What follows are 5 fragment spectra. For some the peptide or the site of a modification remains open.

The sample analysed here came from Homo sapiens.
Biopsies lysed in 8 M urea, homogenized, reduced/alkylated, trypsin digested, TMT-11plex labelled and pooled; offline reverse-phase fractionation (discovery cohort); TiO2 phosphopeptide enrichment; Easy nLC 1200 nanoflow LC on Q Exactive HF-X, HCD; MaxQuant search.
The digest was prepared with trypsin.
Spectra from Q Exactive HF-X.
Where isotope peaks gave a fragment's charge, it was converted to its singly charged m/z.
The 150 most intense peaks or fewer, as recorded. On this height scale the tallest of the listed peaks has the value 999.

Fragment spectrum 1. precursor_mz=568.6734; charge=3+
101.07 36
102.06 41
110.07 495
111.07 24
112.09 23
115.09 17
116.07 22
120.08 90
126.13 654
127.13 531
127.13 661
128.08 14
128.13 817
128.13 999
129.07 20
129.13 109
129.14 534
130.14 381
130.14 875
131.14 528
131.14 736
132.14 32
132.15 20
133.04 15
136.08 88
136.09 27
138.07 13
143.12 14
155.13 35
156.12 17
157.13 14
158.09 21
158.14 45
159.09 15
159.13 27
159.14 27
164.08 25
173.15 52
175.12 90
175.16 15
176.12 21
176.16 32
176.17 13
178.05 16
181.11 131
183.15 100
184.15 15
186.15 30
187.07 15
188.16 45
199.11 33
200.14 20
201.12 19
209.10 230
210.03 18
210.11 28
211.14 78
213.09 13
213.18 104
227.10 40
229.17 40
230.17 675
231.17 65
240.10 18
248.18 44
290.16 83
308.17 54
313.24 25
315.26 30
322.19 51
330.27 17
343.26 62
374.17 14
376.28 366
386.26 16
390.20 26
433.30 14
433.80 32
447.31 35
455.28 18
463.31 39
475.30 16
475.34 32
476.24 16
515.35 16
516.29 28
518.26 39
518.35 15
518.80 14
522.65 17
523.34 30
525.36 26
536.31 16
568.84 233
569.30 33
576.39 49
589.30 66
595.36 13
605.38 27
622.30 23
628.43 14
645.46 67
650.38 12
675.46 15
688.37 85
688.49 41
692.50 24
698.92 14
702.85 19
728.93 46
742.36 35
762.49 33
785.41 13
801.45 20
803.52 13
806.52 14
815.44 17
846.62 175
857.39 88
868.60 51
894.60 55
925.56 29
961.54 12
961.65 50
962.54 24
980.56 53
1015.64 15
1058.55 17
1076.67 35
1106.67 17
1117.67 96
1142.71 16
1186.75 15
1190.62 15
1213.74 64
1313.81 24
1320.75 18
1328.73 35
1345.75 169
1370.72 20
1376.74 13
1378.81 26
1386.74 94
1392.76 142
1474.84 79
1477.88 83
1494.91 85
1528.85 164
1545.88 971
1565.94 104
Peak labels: [(376.28, "y1"), (645.46, "y3"), (1015.64, "y6"), (1313.81, "y9"), (390.20, "b1"), (518.26, "b2"), (589.30, "b3"), (688.37, "b4"), (801.45, "b5"), (1058.55, "b7"), (515.35, "y2-NH3"), (628.43, "y3-NH3"), (101.07, "imm Q"), (102.06, "imm E"), (112.09, "imm R-NH3"), (133.04, "imm C(cam)"), (230.17, "cleaved tag"), (126.13, "tag reporter"), (127.13, "tag reporter"), (127.13, "tag reporter"), (128.13, "tag reporter"), (128.13, "tag reporter"), (129.13, "tag reporter"), (129.14, "tag reporter"), (130.14, "tag reporter"), (130.14, "tag reporter"), (131.14, "tag reporter"), (131.14, "tag reporter"), (132.14, "tag reporter isotope"), (132.15, "tag reporter isotope"), (231.17, "cleaved tag isotope")]
Candidate peptides:
  [TMT6plex]-C[Carbamidomethyl]QAVIQELRK[TMT6plex] with an M+1 precursor, 75%

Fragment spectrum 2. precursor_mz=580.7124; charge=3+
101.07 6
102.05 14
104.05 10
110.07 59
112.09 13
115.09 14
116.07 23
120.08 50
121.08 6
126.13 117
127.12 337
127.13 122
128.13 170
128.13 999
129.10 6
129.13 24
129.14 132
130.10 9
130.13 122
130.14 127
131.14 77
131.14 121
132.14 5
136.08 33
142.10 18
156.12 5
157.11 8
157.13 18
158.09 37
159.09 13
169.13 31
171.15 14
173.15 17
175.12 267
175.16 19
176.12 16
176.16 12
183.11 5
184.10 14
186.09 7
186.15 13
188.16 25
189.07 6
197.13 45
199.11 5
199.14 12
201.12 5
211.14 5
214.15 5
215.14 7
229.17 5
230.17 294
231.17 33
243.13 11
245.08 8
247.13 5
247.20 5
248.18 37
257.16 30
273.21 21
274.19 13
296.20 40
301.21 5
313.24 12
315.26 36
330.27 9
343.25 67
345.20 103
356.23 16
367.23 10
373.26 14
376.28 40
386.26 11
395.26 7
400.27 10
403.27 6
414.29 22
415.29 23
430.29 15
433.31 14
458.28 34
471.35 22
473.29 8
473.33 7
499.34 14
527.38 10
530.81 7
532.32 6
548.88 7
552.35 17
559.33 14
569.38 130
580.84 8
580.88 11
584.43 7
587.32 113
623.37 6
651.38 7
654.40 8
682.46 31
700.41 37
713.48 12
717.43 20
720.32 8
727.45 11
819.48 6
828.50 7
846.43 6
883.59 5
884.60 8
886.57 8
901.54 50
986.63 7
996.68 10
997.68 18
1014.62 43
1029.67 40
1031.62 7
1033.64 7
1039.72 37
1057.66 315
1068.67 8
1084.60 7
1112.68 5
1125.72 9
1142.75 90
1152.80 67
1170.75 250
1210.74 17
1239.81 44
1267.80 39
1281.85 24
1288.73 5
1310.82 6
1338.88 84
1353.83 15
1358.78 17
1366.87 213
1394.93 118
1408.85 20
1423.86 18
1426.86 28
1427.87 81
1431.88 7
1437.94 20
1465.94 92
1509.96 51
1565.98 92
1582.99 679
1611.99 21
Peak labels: [(175.12, "y1"), (274.19, "y2"), (373.26, "y3"), (569.38, "y5"), (682.46, "y6"), (1039.72, "y7"), (1152.80, "y8"), (1281.85, "y9"), (1394.93, "y10"), (345.20, "b1"), (458.28, "b2"), (587.32, "b3"), (700.41, "b4"), (1057.66, "b5"), (1170.75, "b6"), (1267.80, "b7"), (1366.87, "b8"), (1465.94, "b9"), (157.11, "y1-H2O"), (158.09, "y1-NH3"), (257.16, "y2-NH3"), (356.23, "y3-NH3"), (552.35, "y5-NH3"), (430.29, "a2"), (559.33, "a3"), (1029.67, "a5"), (1142.75, "a6"), (1239.81, "a7"), (1338.88, "a8"), (1437.94, "a9"), (169.13, "PV-CO internal"), (171.15, "VV-CO internal"), (197.13, "PV internal"), (199.14, "VV internal"), (211.14, "IP internal"), (215.14, "LE-CO internal"), (243.13, "LE internal"), (296.20, "PVV internal"), (395.26, "PVVV internal"), (471.35, "IK[TMT6plex] internal"), (584.43, "IK[TMT6plex]I internal"), (713.48, "LEIK[TMT6plex] internal"), (102.05, "imm E"), (112.09, "imm R-NH3"), (230.17, "cleaved tag"), (126.13, "tag reporter"), (127.12, "tag reporter"), (127.13, "tag reporter"), (128.13, "tag reporter"), (128.13, "tag reporter"), (129.13, "tag reporter"), (129.14, "tag reporter"), (130.13, "tag reporter"), (130.14, "tag reporter"), (131.14, "tag reporter"), (131.14, "tag reporter"), (132.14, "tag reporter isotope"), (176.12, "y1 isotope"), (231.17, "cleaved tag isotope")]
Candidate peptides:
  [TMT6plex]-DLEIK[TMT6plex]IPVVVR with an M+1 precursor, 99%

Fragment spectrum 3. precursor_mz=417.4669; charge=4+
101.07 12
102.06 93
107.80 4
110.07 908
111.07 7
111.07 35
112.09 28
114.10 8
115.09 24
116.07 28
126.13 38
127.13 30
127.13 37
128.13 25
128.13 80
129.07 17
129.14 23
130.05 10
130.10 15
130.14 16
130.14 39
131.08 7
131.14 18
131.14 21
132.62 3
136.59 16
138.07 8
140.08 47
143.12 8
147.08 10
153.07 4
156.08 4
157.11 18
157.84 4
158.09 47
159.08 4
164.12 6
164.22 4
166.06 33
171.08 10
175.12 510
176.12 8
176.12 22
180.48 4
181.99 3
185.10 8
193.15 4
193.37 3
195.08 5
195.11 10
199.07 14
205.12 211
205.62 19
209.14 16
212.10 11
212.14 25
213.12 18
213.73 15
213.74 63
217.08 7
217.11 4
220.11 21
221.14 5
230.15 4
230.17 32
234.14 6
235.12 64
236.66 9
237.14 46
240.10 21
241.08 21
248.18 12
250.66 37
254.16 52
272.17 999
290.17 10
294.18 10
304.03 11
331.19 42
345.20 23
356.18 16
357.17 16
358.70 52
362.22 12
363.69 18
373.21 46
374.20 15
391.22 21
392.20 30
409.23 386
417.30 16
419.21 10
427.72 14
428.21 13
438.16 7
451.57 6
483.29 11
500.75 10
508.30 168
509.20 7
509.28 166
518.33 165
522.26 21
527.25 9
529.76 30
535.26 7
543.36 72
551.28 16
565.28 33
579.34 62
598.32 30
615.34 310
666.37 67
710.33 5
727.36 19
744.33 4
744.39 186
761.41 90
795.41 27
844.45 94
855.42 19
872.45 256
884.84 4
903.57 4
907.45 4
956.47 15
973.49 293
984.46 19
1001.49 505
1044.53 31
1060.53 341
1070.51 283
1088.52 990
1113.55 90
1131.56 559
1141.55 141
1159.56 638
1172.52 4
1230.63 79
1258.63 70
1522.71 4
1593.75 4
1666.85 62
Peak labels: [(175.12, "y1"), (272.17, "y2"), (136.59, "y2^2"), (409.23, "y3"), (205.12, "y3^2"), (508.30, "y4"), (579.34, "y5"), (290.17, "y5^2"), (666.37, "y6"), (795.41, "y7"), (250.66, "b2^2"), (615.34, "b3"), (744.39, "b4"), (872.45, "b5"), (1001.49, "b6"), (1088.52, "b7"), (1159.56, "b8"), (1258.63, "b9"), (157.11, "y1-H2O"), (158.09, "y1-NH3"), (254.16, "y2-H2O"), (391.22, "y3-H2O"), (392.20, "y3-NH3"), (483.29, "b2-NH3"), (598.32, "b3-NH3"), (727.36, "b4-NH3"), (363.69, "b4-H2O^2"), (855.42, "b5-NH3"), (427.72, "b5-H2O^2"), (428.21, "b5-NH3^2"), (984.46, "b6-NH3"), (1070.51, "b7-H2O"), (1141.55, "b8-H2O"), (844.45, "a5"), (973.49, "a6"), (1060.53, "a7"), (1131.56, "a8"), (1230.63, "a9"), (1666.85, "parent"), (131.08, "SA-CO internal"), (159.08, "SA internal"), (199.07, "ES-H2O internal"), (209.14, "VH-CO internal"), (217.08, "ES internal"), (235.12, "HP internal"), (237.14, "VH internal"), (101.07, "imm Q"), (102.06, "imm E"), (110.07, "imm H"), (112.09, "imm R-NH3"), (230.17, "cleaved tag"), (126.13, "tag reporter"), (127.13, "tag reporter"), (127.13, "tag reporter"), (128.13, "tag reporter"), (128.13, "tag reporter"), (129.14, "tag reporter"), (130.14, "tag reporter"), (130.14, "tag reporter"), (131.14, "tag reporter"), (131.14, "tag reporter"), (111.07, "imm H isotope"), (176.12, "y1 isotope"), (205.62, "y3^2 isotope")]
Candidate peptides:
  [TMT6plex]-NRN[Deamidated]EQESAVHPR, 85%
  [TMT6plex]-N[Deamidated]RNEQESAVHPR, 15%
Too few site-determining ions to place the modification firmly.

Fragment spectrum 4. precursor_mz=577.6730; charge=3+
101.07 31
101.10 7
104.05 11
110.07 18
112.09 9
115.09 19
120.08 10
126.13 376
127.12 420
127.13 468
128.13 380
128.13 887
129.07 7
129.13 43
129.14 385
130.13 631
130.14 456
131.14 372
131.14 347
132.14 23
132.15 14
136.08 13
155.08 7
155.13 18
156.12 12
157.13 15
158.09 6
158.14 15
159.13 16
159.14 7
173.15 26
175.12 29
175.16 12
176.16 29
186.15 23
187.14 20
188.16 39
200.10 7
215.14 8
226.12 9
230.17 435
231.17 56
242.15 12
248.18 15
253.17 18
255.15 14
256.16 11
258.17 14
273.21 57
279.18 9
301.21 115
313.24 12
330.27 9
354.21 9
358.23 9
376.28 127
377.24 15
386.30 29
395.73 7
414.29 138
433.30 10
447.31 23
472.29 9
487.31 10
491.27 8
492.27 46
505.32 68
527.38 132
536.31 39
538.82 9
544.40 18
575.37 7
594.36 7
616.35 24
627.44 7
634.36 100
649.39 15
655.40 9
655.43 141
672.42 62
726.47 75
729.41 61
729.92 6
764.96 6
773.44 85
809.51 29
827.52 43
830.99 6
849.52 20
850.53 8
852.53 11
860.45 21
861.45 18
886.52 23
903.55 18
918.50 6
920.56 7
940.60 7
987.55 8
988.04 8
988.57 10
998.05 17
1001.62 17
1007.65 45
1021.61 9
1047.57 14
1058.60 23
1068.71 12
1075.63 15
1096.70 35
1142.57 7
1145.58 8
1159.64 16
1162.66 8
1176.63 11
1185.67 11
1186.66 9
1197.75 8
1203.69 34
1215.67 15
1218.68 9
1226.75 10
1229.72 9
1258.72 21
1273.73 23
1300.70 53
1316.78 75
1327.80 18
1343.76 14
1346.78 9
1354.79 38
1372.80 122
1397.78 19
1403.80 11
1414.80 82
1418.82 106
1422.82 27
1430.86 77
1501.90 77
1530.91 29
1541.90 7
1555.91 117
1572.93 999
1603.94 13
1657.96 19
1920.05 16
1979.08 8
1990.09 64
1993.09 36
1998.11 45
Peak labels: [(376.28, "y1"), (447.31, "y2"), (575.37, "y3"), (672.42, "y4"), (1001.62, "y7"), (1372.80, "y11"), (358.23, "b1"), (729.41, "b5"), (860.45, "b6"), (1058.60, "b8"), (655.40, "y4-NH3"), (1185.67, "y9-NH3"), (1354.79, "y11-H2O"), (101.07, "imm Q"), (104.05, "imm M"), (230.17, "cleaved tag"), (126.13, "tag reporter"), (127.12, "tag reporter"), (127.13, "tag reporter"), (128.13, "tag reporter"), (128.13, "tag reporter"), (129.13, "tag reporter"), (129.14, "tag reporter"), (130.13, "tag reporter"), (130.14, "tag reporter"), (131.14, "tag reporter"), (131.14, "tag reporter"), (132.14, "tag reporter isotope"), (132.15, "tag reporter isotope"), (231.17, "cleaved tag isotope"), (861.45, "b6 isotope"), (1186.66, "y9-NH3 isotope")]
Candidate peptides:
  [TMT6plex]-QLGSNMVVPQAK[TMT6plex] with an M+1 precursor, 40%

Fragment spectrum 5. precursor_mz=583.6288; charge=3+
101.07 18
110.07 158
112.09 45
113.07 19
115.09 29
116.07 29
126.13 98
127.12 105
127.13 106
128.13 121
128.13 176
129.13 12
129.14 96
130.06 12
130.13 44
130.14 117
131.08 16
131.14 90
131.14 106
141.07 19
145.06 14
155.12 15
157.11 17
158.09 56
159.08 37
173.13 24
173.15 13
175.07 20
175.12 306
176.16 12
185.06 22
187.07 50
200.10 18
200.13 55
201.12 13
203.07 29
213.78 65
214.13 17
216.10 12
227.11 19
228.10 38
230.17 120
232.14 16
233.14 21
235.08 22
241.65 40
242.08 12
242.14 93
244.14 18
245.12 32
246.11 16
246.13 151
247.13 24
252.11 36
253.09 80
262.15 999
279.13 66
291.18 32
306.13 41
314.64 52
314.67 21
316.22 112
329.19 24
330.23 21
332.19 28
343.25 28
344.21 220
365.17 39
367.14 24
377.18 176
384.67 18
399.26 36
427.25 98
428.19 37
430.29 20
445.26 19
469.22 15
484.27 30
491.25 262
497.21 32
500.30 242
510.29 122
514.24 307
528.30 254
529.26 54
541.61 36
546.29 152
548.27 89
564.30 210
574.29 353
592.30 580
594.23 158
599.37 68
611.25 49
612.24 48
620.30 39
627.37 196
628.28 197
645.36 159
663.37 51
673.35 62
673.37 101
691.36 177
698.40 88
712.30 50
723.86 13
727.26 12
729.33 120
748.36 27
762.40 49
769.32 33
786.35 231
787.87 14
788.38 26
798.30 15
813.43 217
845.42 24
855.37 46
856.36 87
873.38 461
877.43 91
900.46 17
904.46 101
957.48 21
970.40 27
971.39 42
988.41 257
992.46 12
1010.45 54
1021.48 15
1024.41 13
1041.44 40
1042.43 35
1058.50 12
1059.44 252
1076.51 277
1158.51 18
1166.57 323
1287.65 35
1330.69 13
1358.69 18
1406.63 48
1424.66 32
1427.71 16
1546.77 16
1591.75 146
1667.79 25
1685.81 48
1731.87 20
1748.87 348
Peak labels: [(175.12, "y1"), (620.30, "y6"), (748.36, "y7"), (904.46, "y8"), (1076.51, "y10"), (1406.63, "y13"), (343.25, "b1"), (430.29, "b2"), (673.37, "b4"), (845.42, "b6"), (1287.65, "b10"), (1358.69, "b11"), (157.11, "y1-H2O"), (158.09, "y1-NH3"), (1058.50, "y10-H2O"), (592.30, "b9-NH3^2"), (1427.71, "b12-H2O"), (1330.69, "a11"), (1748.87, "parent"), (101.07, "imm Q"), (112.09, "imm R-NH3"), (230.17, "cleaved tag"), (126.13, "tag reporter"), (127.12, "tag reporter"), (127.13, "tag reporter"), (128.13, "tag reporter"), (128.13, "tag reporter"), (129.13, "tag reporter"), (129.14, "tag reporter"), (130.13, "tag reporter"), (130.14, "tag reporter"), (131.14, "tag reporter"), (131.14, "tag reporter")]
Candidate peptides:
  [TMT6plex]-LSQN[Deamidated]GDRQASASER, 65%